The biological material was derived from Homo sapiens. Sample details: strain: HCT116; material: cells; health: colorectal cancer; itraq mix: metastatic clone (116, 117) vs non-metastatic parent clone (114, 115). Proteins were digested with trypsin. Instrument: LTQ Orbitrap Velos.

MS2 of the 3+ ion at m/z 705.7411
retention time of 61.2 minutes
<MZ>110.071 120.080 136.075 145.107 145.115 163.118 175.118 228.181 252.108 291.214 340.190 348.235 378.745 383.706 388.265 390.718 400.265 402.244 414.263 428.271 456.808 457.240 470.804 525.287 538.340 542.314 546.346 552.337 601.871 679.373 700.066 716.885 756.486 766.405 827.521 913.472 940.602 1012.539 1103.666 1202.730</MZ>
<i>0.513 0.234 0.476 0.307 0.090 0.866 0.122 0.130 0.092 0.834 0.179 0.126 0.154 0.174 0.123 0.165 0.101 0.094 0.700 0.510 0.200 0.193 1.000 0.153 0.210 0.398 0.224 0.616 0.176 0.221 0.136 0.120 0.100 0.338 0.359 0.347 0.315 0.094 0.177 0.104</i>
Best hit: [+144.1021]-EK[+144.1021]PLALYVFSHNHK[+144.1021], probability 99%
PTMs: an iTRAQ 4-plex tag on the N-terminus, an iTRAQ 4-plex tag on K2 and an iTRAQ 4-plex tag on K14; Molecular formula: C91[13C]9H155N24[15N]3O23; Calculated monoisotopic mass: 2114.2002 Da; Precursor error: +0.6 ppm; Explained intensity: 80%; From protein: Aldehyde dehydrogenase family 3 member A2 (ALDH3A2, P51648); Precursor neutral mass: 2114.201 Da; Order not fixed by the main ion series: E1-K2, P3-L4
Peak assignments:
- y1, 291.214
- y2, 428.271
- y3, 542.314
- y4, 679.373
- y4++, 340.190
- y5, 766.405
- y5++, 383.706
- y6, 913.472
- y6++, 457.240
- y7, 1012.539
- b2, 546.346
- b4, 756.486
- b4++, 378.745
- b5, 827.521
- b5++, 414.263
- b6, 940.602
- b6++, 470.804
- b7, 1103.666
- b7++, 552.337
- b8, 1202.730
- b8++, 601.871
- y3-NH3, 525.287
- prec-NH3+++, 700.066
- internal HN, 252.108
- imm(H), 110.071
- imm(F), 120.080
- imm(Y), 136.075
- whole tag, 145.107